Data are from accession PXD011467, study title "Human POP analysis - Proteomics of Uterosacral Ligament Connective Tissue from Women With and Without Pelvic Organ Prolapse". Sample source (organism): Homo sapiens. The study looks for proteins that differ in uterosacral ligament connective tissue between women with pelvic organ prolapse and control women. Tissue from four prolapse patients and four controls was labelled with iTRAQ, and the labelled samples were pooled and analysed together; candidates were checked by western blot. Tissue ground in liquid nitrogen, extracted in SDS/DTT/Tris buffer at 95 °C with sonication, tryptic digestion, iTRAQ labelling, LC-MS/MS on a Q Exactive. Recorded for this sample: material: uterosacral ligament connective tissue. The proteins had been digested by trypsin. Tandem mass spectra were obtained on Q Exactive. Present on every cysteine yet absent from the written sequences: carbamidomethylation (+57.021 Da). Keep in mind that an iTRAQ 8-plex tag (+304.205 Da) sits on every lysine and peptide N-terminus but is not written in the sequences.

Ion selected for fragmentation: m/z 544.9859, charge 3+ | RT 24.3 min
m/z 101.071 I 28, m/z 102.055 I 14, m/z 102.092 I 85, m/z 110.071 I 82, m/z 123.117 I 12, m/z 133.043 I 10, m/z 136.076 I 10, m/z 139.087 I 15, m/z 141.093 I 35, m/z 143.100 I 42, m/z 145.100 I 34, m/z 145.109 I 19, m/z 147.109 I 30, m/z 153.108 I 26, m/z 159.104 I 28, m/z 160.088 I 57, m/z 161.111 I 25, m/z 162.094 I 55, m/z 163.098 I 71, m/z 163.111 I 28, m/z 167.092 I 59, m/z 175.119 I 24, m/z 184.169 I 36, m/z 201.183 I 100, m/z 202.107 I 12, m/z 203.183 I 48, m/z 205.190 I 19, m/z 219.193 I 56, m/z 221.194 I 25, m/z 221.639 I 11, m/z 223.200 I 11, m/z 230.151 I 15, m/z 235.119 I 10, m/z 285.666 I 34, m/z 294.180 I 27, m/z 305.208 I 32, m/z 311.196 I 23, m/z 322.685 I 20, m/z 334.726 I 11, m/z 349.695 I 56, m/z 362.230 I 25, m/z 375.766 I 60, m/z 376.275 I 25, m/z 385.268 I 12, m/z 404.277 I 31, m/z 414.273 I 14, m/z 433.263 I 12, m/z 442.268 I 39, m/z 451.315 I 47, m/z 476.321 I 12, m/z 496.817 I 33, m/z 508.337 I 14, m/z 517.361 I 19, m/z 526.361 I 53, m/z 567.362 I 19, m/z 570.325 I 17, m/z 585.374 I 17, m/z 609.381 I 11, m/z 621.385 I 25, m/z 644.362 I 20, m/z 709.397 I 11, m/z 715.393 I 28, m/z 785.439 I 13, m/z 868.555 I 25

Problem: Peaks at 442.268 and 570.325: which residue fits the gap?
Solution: With a residue mass of 128.059, glutamine (Q) matches the gap of 128.057.

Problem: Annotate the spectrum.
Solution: y(1) +K 451.32, y(3) +EE 709.40, b(1) +H 442.27, b(1)^2+ 221.64, b(2) +Q 570.33, b(2)^2+ 285.67, b(3)^2+ +Q 349.70, a(1) 414.27, imm(Q) 101.07, imm(E) 102.06, imm(H) 110.07, whole tag 305.21

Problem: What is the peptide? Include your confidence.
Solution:
* HQQLLEEK	0.90

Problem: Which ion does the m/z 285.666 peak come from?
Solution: It is b(2)^2+ at m/z 285.666: the first 2 residues (HQ), charge 2+.

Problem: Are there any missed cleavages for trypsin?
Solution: There are none.